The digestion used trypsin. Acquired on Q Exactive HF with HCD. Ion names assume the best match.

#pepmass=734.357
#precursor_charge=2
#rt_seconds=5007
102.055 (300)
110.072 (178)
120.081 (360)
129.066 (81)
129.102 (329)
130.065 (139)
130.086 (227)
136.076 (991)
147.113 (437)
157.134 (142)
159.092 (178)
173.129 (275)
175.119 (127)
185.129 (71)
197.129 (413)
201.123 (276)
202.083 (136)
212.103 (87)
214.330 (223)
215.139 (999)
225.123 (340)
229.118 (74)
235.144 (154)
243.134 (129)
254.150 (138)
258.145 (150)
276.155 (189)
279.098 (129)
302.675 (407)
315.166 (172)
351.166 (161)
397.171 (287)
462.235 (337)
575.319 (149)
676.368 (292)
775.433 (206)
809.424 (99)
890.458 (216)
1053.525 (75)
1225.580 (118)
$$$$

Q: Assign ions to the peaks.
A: 147.113 -> y1 +K, 276.155 -> y2 +E, 462.235 -> y3 +W, 575.319 -> y4 +L, 676.368 -> y5 +T, 775.433 -> y6 +V, 890.458 -> y7 +D, 1053.525 -> y8 +Y, 1225.580 -> y10 +GD, 243.134 -> b2 +EL, 129.102 -> y1-H2O, 130.086 -> y1-NH3, 258.145 -> y2-H2O, 225.123 -> b2-H2O, 397.171 -> b4-H2O, 102.055 -> a1, 215.139 -> a2, 173.129 -> int. VT-CO, 201.123 -> int. VT, 279.098 -> int. DY, 136.076 -> immonium Y, 159.092 -> immonium W

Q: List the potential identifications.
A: ELGDYDVTLWEK
P(correct): 99%